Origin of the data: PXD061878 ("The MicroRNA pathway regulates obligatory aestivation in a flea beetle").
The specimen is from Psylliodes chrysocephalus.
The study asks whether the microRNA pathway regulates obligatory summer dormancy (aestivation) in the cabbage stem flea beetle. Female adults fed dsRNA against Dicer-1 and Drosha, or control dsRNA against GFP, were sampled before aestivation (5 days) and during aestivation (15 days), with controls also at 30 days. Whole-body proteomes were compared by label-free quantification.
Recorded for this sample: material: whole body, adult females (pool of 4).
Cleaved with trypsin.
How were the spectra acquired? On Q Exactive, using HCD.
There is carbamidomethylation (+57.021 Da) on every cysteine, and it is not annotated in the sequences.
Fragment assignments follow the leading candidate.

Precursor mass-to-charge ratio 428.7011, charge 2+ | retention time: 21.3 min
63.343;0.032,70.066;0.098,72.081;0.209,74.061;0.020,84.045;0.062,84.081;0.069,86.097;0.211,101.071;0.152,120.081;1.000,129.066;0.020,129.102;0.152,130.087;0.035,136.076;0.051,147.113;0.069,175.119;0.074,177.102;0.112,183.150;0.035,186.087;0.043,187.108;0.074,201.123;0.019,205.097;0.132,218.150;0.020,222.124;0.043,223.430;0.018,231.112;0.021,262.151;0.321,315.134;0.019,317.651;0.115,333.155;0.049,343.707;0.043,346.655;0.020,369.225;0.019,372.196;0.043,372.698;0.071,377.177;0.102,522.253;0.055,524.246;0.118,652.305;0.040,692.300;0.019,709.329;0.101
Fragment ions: 175.119 is y1 +R; 262.151 is y2 +S; 377.177 is y3 +D; 524.246 is y4 +F; 652.305 is y5 +Q; 709.329 is y6 +G; 205.097 is b2 +FG; 333.155 is b3 +Q; 317.651 is y5-18^2; 692.300 is y6-17; 346.655 is y6-17^2; 177.102 is a2; 186.087 is int(GQ); 84.045 is immonium Q-17; 101.071 is immonium Q; 120.081 is immonium F
Sequences that fit:
1) FGQFDSR (almost certain)
Modified residues: none
Formula: C38H53N11O12
Monoisotopic mass: 855.3875 Da
Precursor error: +0.2 ppm
Protein match: Troponin T (PSYICH_LOCUS3557, A0A9P0CMD6)
Neutral mass: 855.388 Da
Stretches of unproven order: none